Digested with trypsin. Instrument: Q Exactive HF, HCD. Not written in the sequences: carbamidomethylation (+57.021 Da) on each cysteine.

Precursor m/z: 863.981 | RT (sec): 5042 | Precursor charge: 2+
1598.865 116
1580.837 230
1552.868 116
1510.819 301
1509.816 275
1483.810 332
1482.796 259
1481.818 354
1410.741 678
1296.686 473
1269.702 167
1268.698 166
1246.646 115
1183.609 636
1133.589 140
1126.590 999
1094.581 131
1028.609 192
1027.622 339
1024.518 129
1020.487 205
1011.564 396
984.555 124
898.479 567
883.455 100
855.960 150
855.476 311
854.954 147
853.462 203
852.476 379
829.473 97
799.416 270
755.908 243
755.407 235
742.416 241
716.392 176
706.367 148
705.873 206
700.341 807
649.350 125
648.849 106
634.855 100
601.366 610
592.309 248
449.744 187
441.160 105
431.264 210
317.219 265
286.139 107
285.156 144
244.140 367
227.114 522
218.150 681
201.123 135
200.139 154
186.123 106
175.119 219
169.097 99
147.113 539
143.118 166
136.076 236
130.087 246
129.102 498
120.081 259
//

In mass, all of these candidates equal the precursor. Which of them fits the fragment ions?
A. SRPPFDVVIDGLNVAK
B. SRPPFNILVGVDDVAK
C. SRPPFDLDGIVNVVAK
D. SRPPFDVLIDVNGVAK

The answer is A.

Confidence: 99%
Annotated peaks:
b10	1126.590
b6	700.341
y2	218.150
b13	1410.741
b11	1183.609
y6	601.366
b8	898.479
y1	147.113
b2-NH3	227.114
y1-H2O	129.102
b12	1296.686
b9	1011.564
b2	244.140
a14	1481.818
y10	1027.622
y14	1483.810
prec-NH3^2+	855.476
b14 M+1	1510.819
b14	1509.816
b7	799.416
y3	317.219
imm. F	120.081
b11^2+	592.309
y1-NH3	130.087
b14^2+ M+1	755.908
y14^2+	742.416
b14^2+	755.407
b15	1580.837
y4	431.264
b13^2+	705.873
b8^2+	449.744
y7	716.392
a12 M+1	1269.702
a12	1268.698
y2-H2O	200.139
int(GLN)	285.156
y2-NH3	201.123
b12^2+ M+1	649.350
int(IDG)	286.139
b12^2+	648.849
y8	829.473